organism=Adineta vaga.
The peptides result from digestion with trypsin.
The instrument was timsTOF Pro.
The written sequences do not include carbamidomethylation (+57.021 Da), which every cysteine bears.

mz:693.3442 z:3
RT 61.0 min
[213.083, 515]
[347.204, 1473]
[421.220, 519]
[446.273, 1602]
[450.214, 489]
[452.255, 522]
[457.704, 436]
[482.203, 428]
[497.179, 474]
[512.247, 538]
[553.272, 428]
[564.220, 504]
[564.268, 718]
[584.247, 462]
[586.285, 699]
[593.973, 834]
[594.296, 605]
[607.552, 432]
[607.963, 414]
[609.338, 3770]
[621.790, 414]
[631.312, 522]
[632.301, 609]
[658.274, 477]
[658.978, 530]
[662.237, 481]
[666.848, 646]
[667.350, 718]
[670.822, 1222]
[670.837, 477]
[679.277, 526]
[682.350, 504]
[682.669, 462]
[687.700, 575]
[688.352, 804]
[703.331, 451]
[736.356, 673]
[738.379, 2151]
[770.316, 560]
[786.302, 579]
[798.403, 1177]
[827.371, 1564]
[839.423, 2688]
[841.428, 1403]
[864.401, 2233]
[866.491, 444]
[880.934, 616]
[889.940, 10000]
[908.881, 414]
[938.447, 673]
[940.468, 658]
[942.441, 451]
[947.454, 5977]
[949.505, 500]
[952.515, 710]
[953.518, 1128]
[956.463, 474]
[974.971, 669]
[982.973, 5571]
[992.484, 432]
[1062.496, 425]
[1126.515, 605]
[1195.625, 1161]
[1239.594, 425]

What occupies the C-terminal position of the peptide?
It is arginine (R).

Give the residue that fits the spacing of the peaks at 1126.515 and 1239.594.
The interval measures 113.079 and matches leucine or isoleucine (L/I), residue mass 113.084.

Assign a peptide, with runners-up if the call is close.
IADPSFDHSGVLTEYVATR
ID confidence: confident
Other candidates: none found

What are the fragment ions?
y_16++ 889.940 | y_17++ 947.454 | y_18++ 982.973 | y_5 609.338 | y_7 839.423 | y_6 738.379 | y_4 446.273 | y_3 347.204 | y_15++ 841.428 | b_13++ 670.822 | y_11 1195.625 | y_12++ M+1 667.350 | y_8 952.515 | y_17-H2O++ 938.447 | y_12++ 666.848 | y_16-H2O++ 880.934 | b_11 1126.515 | b_6 631.312 | int(PSFDH) 584.247 | b_12 1239.594

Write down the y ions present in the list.
y3, y4, y5, y6, y7, y8, y11, y12, y15, y16, y17 and y18.

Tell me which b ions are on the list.
b6, b11, b12 and b13.

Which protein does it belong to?
Mitogen-activated protein kinase (XAT740_LOCUS34066, A0A815KQU1, Adineta ricciae), residues 181 to 199; it is shared, with other genes numbering 4.